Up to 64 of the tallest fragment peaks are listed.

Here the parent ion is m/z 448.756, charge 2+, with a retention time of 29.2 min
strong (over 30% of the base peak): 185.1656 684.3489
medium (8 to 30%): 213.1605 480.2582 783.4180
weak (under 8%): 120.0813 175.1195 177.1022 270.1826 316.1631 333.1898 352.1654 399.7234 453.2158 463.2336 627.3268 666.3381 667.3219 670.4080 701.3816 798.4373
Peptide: IVGFFTGR - confident
Modified residues: none
Matched intensity: 96%
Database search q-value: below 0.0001
Protein match: ATP synthase subunit b (atpF, Q72E00)
Protein's organism: Nitratidesulfovibrio vulgaris
Precursor neutral mass: 895.497 Da
Order taken from the database: T6-G7
Labelled peaks: y(1) (175.1195), y(3) (333.1898), y(4) (480.2582), y(5) (627.3268), y(6) (684.3489), y(7) (783.4180), b(2) (213.1605), b(3) (270.1826), y(3)-NH3 (316.1631), y(4)-NH3 (463.2336), y(6)-H2O (666.3381), y(6)-NH3 (667.3219), a(2) (185.1656), internal GFF (352.1654), internal GFFT (453.2158), imm. F (120.0813)

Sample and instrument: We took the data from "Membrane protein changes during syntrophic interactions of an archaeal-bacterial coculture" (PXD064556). Species in the dataset: Nitratidesulfovibrio vulgaris str. Hildenborough and Methanococcus maripaludis S2. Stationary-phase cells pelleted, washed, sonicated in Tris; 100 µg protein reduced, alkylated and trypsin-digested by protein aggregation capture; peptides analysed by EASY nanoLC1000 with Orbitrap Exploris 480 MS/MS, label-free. The sample was digested using trypsin. The instrument was Orbitrap Exploris 480, and the fragmentation method was HCD.